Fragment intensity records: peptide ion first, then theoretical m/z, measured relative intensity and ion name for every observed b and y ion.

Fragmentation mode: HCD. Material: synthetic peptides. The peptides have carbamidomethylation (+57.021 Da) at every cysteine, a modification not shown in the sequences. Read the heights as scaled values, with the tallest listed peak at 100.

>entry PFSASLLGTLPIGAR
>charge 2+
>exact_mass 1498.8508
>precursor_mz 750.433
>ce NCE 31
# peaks
peak 175.119 18 y1
peak 245.128 40 b2
peak 303.178 5 y3
peak 332.160 31 b3
peak 403.198 16 b4
peak 490.230 16 b5
peak 513.314 29 y5
peak 603.314 13 b6
peak 716.398 9 b7
peak 727.446 17 y7
peak 784.468 100 y8
peak 874.467 5 b9
peak 897.552 61 y9
peak 1010.636 17 y10
peak 1097.668 25 y11
peak 1168.705 12 y12
peak 1255.737 33 y13
peak 1402.805 6 y14

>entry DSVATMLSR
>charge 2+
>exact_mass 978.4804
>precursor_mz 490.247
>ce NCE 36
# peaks
peak 175.119 16 y1
peak 203.066 18 b2
peak 262.151 9 y2
peak 302.135 6 b3
peak 373.172 1 b4
peak 375.235 14 y3
peak 389.218 1 y7++
peak 506.276 20 y4
peak 607.323 61 y5
peak 678.360 100 y6
peak 777.429 16 y7

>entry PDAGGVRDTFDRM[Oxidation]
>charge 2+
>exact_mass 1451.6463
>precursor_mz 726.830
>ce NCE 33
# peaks
peak 166.053 8 y1
peak 213.087 15 b2
peak 284.124 7 b3
peak 322.154 21 y2
peak 341.146 2 b4
peak 398.167 2 b5
peak 497.235 2 b6
peak 566.257 3 b11++
peak 585.272 1 y10++
peak 620.791 100 y11++
peak 644.307 22 b12++
peak 678.304 3 y12++
peak 685.297 10 y5
peak 768.363 18 b8
peak 800.324 3 y6
peak 869.411 2 b9
peak 1016.480 2 b10
peak 1131.506 25 b11

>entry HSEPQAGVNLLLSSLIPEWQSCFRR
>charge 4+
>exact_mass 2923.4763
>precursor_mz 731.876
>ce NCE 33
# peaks
peak 175.119 19 y1
peak 225.098 5 b2
peak 290.130 5 b5++
peak 325.648 10 b6++
peak 354.159 18 b7++
peak 403.693 27 b8++
peak 460.228 4 y10+++
peak 460.715 18 b9++
peak 517.257 100 b10++
peak 520.248 12 y7++
peak 573.799 12 b11++
peak 579.252 22 b5
peak 630.341 8 b12++
peak 633.296 41 y9++
peak 650.289 17 b6
peak 689.838 28 y10++
peak 707.311 45 b7
peak 725.351 6 y5
peak 746.380 14 y11++
peak 789.896 39 y12++
peak 806.379 28 b8
peak 833.412 96 y13++
peak 889.954 98 y14++
peak 920.422 51 b9
peak 946.496 36 y15++
peak 1003.038 8 y16++
peak 1033.506 32 b10
peak 1060.059 8 y17++
peak 1146.590 17 b11
peak 1265.584 6 y9

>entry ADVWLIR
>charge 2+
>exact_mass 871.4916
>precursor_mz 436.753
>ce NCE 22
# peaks
peak 175.119 8 y1
peak 187.071 19 b2
peak 286.140 14 b3
peak 288.203 14 y2
peak 294.187 3 y4++
peak 343.721 31 y5++
peak 401.287 51 y3
peak 472.219 6 b4
peak 585.303 4 b5
peak 587.366 100 y4
peak 686.435 30 y5
peak 698.387 1 b6
peak 801.462 8 y6

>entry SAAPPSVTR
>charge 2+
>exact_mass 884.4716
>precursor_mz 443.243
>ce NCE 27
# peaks
peak 159.076 20 b2
peak 175.119 2 y1
peak 230.114 9 b3
peak 276.167 1 y2
peak 280.164 7 y5++
peak 327.166 1 b4
peak 328.690 100 y6++
peak 364.208 5 y7++
peak 375.235 1 y3
peak 462.267 3 y4
peak 559.320 33 y5
peak 656.373 45 y6
peak 727.410 10 y7
peak 798.447 1 y8

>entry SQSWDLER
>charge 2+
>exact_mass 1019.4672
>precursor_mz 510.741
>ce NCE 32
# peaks
peak 175.119 12 y1
peak 216.098 33 b2
peak 303.130 6 b3
peak 304.162 4 y2
peak 359.680 1 y5++
peak 417.246 18 y3
peak 532.273 22 y4
peak 718.352 26 y5
peak 805.384 100 y6
peak 933.442 1 y7

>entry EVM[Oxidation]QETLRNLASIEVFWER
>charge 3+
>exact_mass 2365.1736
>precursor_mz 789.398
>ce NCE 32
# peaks
peak 175.119 25 y1
peak 229.118 12 b2
peak 304.162 9 y2
peak 319.158 2 y4++
peak 376.154 6 b3
peak 490.241 23 y3
peak 502.247 2 b8++
peak 559.269 13 b9++
peak 615.811 6 b10++
peak 637.309 53 y4
peak 736.378 59 y5
peak 751.388 2 b13++
peak 760.404 14 y12++
peak 816.946 13 y13++
peak 865.420 100 y6
peak 867.470 42 y14++
peak 931.992 36 y15++
peak 978.504 36 y7
peak 996.021 54 y16++
peak 1003.488 3 b8
peak 1065.536 91 y8
peak 1069.539 25 y17++
peak 1117.531 8 b9
peak 1136.573 49 y9
peak 1230.615 4 b10
peak 1249.658 4 y10
peak 1301.652 4 b11
peak 1363.700 5 y11
peak 1388.684 3 b12

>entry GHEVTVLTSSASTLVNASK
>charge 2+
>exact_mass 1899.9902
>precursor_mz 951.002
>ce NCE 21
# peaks
peak 195.088 29 b2
peak 234.145 15 y2
peak 324.130 40 b3
peak 419.225 37 y4
peak 423.199 53 b4
peak 524.246 38 b5
peak 623.315 76 b6
peak 631.377 13 y6
peak 736.399 90 b7
peak 819.457 49 y8
peak 837.446 52 b8
peak 890.494 29 y9
peak 924.479 19 b9
peak 977.526 29 y10
peak 1064.558 76 y11
peak 1165.606 100 y12
peak 1278.690 91 y13
peak 1377.758 27 y14
peak 1478.806 40 y15
peak 1482.780 25 b15
peak 1667.860 10 b17
peak 1706.917 24 y17

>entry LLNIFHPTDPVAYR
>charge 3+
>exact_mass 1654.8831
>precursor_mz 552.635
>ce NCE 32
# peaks
peak 175.119 8 y1
peak 227.175 21 b2
peak 303.174 4 y5++
peak 338.182 2 y2
peak 341.218 12 b3
peak 409.219 9 y3
peak 454.302 1 b4
peak 459.738 9 y8++
peak 508.288 3 y4
peak 526.282 1 b9++
peak 528.267 22 y9++
peak 601.801 9 y10++
peak 605.341 69 y5
peak 658.343 7 y11++
peak 715.365 49 y12++
peak 720.367 5 y6
peak 738.430 1 b6
peak 771.907 19 y13++
peak 821.415 7 y7
peak 918.468 100 y8
peak 1051.557 1 b9
peak 1055.527 14 y9
peak 1202.595 6 y10
peak 1315.679 1 y11

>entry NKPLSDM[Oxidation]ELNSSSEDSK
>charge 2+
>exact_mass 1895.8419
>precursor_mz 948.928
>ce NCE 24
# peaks
peak 234.145 31 y2
peak 243.145 22 b2
peak 349.172 6 y3
peak 453.282 5 b4
peak 565.246 6 y5
peak 655.341 10 b6
peak 827.859 100 y15++
peak 832.359 6 b15++
peak 853.353 13 y8
peak 891.907 10 y16++
peak 931.419 9 b8
peak 966.437 11 y9
peak 1044.503 5 b9
peak 1242.515 10 y11
peak 1357.542 6 y12
peak 1444.574 11 y13
peak 1654.711 44 y15
peak 1663.712 6 b15

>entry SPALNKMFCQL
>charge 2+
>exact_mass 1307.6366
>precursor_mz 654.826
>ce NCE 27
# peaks
peak 132.102 32 y1
peak 185.092 60 b2
peak 256.129 100 b3
peak 260.160 38 y2
peak 369.213 34 b4
peak 420.191 42 y3
peak 483.256 16 b5
peak 525.249 20 b9++
peak 589.278 73 b10++
peak 611.310 48 y10++
peak 742.392 23 b7
peak 889.460 45 b8
peak 940.438 90 y7
peak 1049.491 52 b9
peak 1053.522 55 y8
peak 1124.559 55 y9
peak 1177.549 15 b10